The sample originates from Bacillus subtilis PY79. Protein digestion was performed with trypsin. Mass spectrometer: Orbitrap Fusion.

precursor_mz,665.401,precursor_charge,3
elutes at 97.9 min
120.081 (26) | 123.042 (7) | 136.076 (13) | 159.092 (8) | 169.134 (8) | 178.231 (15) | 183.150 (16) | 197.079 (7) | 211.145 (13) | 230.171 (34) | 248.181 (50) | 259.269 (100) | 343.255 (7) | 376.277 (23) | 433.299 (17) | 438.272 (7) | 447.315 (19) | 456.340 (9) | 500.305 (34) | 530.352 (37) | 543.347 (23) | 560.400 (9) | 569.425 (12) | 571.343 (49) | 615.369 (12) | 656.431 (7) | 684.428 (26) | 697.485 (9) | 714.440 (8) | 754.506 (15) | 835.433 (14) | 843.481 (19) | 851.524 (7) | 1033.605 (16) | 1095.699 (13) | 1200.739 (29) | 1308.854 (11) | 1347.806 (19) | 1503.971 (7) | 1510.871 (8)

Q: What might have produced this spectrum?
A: [+229.1629]-IIIQGFGNAGSFLAK[+229.1629]
Posterior probability: 99%

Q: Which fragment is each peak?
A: {"120.081": "Imm-F", "230.171": "tag ion", "343.255": "b_1", "376.277": "y_1", "447.315": "y_2", "456.340": "b_2", "560.400": "y_3", "569.425": "b_3", "697.485": "b_4", "754.506": "b_5", "851.524": "y_6"}

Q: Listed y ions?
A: y1, y2, y3 and y6.

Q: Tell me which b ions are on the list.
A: b1, b2, b3, b4 and b5.

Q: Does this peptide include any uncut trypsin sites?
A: None present.

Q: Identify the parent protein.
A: Catabolic NAD-specific glutamate dehydrogenase RocG (rocG, P39633), residues 224 to 238.